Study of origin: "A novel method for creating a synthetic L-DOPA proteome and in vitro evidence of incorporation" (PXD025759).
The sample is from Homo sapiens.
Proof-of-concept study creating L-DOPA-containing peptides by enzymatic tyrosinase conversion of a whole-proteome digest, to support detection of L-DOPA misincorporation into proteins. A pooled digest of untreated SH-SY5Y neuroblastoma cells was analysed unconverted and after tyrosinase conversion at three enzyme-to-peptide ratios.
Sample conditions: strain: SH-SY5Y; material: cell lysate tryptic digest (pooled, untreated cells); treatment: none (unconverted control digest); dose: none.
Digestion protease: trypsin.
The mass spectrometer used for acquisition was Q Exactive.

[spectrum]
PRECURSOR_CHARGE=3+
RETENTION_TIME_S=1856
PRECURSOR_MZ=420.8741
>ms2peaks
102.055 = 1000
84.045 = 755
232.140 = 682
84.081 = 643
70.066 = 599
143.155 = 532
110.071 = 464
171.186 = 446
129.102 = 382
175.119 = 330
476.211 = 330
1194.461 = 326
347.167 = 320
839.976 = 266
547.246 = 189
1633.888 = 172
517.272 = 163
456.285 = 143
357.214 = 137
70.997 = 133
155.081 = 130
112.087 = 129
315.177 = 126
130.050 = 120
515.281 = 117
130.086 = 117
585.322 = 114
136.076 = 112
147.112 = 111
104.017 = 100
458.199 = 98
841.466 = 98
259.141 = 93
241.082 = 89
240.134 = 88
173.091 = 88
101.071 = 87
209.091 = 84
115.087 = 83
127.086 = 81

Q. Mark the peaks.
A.
y1 175.119
y2 232.140
y3 347.167
y4 476.211
y5 547.246
b3 357.214
b4 456.285
b5 585.322
y4-H2O 458.199
b2-H2O 240.134
immonium E-H2O 84.045
immonium K-NH3 84.081
immonium E 102.055
immonium R-NH3 112.087

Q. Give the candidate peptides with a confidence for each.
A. KEVVEEAEN(deam)GR
Assignment confidence: high, 99%

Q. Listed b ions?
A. b3, b4 and b5.

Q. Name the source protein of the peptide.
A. Prothymosin alpha (PTMA, P06454), residues 21 to 31.